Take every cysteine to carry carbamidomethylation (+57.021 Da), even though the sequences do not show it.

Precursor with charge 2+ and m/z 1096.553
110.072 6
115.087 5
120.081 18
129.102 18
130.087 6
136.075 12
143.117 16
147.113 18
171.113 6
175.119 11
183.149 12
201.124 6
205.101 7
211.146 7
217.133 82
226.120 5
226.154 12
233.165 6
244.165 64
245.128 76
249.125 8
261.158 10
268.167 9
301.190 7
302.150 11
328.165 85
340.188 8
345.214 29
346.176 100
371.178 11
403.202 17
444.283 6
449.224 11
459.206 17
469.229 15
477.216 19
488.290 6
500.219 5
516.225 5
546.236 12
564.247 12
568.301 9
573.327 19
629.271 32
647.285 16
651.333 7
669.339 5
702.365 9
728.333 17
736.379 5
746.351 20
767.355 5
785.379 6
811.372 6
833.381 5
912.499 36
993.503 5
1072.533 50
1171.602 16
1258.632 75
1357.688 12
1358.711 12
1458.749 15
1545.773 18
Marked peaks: internal-PFT 346.176, internal-PFT-18 328.165, y11 1258.632, y2 244.165, y9 1072.533, y8 912.499, y3 345.214, internal-PFTM 477.216, y5 573.327, y14 1545.773, y1 147.113, immonium F 120.081, y1-18 129.102, internal-EEVT 459.206, a2 143.117, y10 1171.602, y13 1458.749, internal-PIEE 469.229, y12 1357.688, y2-18 226.154, internal-PFTMS 564.247, b3 268.167, internal-PIEEV 568.301, y6 702.365, internal-PIE 340.188, y1-17 130.087, b2 171.113, y4 444.283, internal-CPIE 500.219
Match: GIPFTMSTVSVCPIEEVTPK
Confidence: almost certain
PTMs: only the fixed ones
Formula: C97H158N22O31S2
Calculated monoisotopic mass: 2191.0905 Da
Share of listed intensity explained: 60%
Precursor neutral mass: 2191.091 Da
Residues whose order the peaks leave open: G1-I2, F4-M6, P13-I14

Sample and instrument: Enzymatic digestion was performed using trypsin. Source instrument: Q Exactive. Fragment m/z values are singly charged equivalents where a charge could be assigned, and as recorded otherwise.